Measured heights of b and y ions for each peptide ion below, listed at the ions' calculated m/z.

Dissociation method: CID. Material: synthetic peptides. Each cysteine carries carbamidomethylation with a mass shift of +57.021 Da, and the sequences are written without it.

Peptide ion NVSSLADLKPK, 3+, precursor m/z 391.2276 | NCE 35
147.113 1 y1
214.119 8 b2
243.176 4 y4²⁺
244.166 1 y2
300.689 1 y5²⁺
301.151 1 b3
336.208 2 y6²⁺
372.261 1 y3
436.266 2 y8²⁺
464.759 1 b9²⁺
479.782 100 y9²⁺
485.345 1 y4
501.267 1 b5
513.285 1 b10²⁺
529.316 3 y10²⁺
572.304 1 b6
600.372 1 y5
671.409 1 y6
687.331 1 b7
784.493 1 y7
800.415 1 b8
871.525 1 y8
928.510 1 b9

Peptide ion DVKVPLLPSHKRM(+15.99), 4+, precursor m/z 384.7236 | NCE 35
150.755 1 y3³⁺
161.581 1 y2²⁺
166.053 1 y1
172.102 1 b3²⁺
215.103 6 b2
225.452 1 y5³⁺
257.803 24 y6³⁺
270.163 10 b5²⁺
294.158 16 y4²⁺
295.497 11 y7³⁺
322.154 4 y2
326.705 6 b6²⁺
333.192 1 y8³⁺
337.674 11 y5²⁺
343.198 14 b3
365.543 35 y9³⁺
386.200 1 y6²⁺
398.566 1 y10³⁺
441.264 70 y11³⁺
442.742 100 y7²⁺
450.249 12 y3
457.614 3 b12³⁺
474.287 2 y12³⁺
475.289 1 b9²⁺
499.284 17 y8²⁺
539.319 15 b5
547.811 14 y9²⁺
587.308 5 y4
597.345 1 y10²⁺
652.403 60 b6
661.392 1 y11²⁺
674.340 2 y5
765.487 3 b7
771.393 1 y6

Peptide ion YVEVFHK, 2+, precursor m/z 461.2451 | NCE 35
147.113 1 y1
263.139 26 b2
284.172 2 y2
330.179 2 y5²⁺
379.713 3 y6²⁺
388.192 1 b6²⁺
392.182 8 b3
431.240 7 y3
491.250 2 b4
530.309 13 y4
638.318 1 b5
659.351 100 y5
758.420 8 y6
775.377 6 b6

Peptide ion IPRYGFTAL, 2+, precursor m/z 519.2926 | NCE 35
203.139 17 y2
211.144 2 b2
294.169 1 b5²⁺
304.187 7 y3
367.245 9 b3
414.224 1 y7²⁺
418.227 9 b7²⁺
451.255 4 y4
453.745 100 b8²⁺
462.751 45 y8²⁺
508.277 1 y5
530.309 3 b4
587.330 5 b5
671.340 6 y6
734.398 26 b6
827.441 8 y7
835.446 45 b7
906.483 46 b8
924.494 23 y8

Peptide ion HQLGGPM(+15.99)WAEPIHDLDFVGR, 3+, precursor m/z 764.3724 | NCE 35
232.140 1 y2
247.130 1 b5²⁺
266.125 9 b2
297.156 2 y5²⁺
331.209 5 y3
369.174 3 b7²⁺
379.209 4 b3
411.211 2 y7²⁺
436.230 4 b4
462.213 6 b8²⁺
478.277 23 y4
479.741 16 y8²⁺
493.252 4 b5
536.283 4 y9²⁺
562.253 4 b10²⁺
584.809 40 y10²⁺
590.305 3 b6
593.304 8 y5
649.330 10 y11²⁺
667.322 16 b12²⁺
684.849 14 y12²⁺
706.388 21 y6
735.851 45 b13²⁺
737.340 44 b7
793.364 8 b14²⁺
821.415 25 y7
851.406 6 y14²⁺
899.933 7 y15²⁺
907.420 22 b16²⁺
923.419 10 b8
928.443 14 y16²⁺
956.954 55 y17²⁺
958.474 27 y8
980.954 6 b17²⁺
994.456 7 b9
1013.496 100 y18²⁺
1030.488 7 b18²⁺
1058.999 9 b19²⁺
1071.558 7 y9
1077.526 14 y19²⁺
1123.499 18 b10
1168.611 29 y10
1220.552 1 b11
1297.654 7 y11
1333.636 3 b12
1368.691 1 y12
1554.770 1 y13
1855.880 1 y16

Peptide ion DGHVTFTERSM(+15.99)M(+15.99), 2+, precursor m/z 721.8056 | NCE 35
310.115 41 b3
313.089 2 y2
329.153 1 b6²⁺
400.121 7 y3
409.183 34 b4
444.198 1 b8²⁺
467.194 1 y7²⁺
510.231 20 b5
517.718 2 y8²⁺
522.249 3 b9²⁺
556.222 14 y4
565.765 6 b10²⁺
567.252 4 y9²⁺
635.781 56 y10²⁺
639.283 69 b11²⁺
657.299 27 b6
664.292 52 y11²⁺
685.264 41 y5
758.347 9 b7
786.312 37 y6
887.389 10 b8
933.380 42 y7
1034.428 100 y8
1043.490 13 b9
1130.522 4 b10
1133.497 25 y9
1277.558 11 b11